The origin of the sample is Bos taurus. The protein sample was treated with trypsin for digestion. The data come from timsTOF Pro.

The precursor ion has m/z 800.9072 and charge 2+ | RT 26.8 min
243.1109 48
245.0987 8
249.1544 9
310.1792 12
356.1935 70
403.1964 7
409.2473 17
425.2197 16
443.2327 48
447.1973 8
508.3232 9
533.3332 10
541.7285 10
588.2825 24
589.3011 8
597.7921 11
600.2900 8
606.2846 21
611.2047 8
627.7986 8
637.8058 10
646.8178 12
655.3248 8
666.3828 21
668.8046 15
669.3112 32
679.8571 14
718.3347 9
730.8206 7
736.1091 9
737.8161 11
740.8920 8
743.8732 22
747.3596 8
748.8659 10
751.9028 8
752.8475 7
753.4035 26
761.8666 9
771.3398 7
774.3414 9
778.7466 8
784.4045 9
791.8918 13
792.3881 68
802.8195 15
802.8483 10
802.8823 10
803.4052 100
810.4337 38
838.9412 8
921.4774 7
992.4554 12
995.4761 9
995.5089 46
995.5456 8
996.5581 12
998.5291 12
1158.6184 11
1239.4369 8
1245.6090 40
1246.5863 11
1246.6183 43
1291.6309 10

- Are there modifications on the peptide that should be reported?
  Negative.

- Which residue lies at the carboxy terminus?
  Lysine, K.

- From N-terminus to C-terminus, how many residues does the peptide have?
  15 residues in total.

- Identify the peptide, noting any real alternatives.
  NQISYGQGSGTVVYK [99%]

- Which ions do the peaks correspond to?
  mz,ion
243.11,b2
310.18,y2
356.19,b3
409.25,y3
425.22,b4-H2O
443.23,b4
588.28,b5-H2O
606.28,b5
666.38,y6
679.86,y13(2+)
743.87,y14(2+)
753.40,y7
774.34,b7-NH3
791.89,p-H2O(2+)
792.39,p-NH3(2+)
810.43,y8
921.48,y9-NH3
992.46,b10
995.51,y10
1245.61,y12
1246.62,y12 isotope
1291.63,b13

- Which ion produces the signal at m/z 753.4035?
  m/z: 753.4035 | Ion: y7 | Description: the last 7 residues (SGTVVYK), charge 1+

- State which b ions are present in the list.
  b2, b3, b4, b5, b10 and b13.

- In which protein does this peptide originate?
  Olfactomedin 4 (OLFM4, F1MVJ8), residues 351 to 365.

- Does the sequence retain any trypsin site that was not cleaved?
  Missed cleavages: none.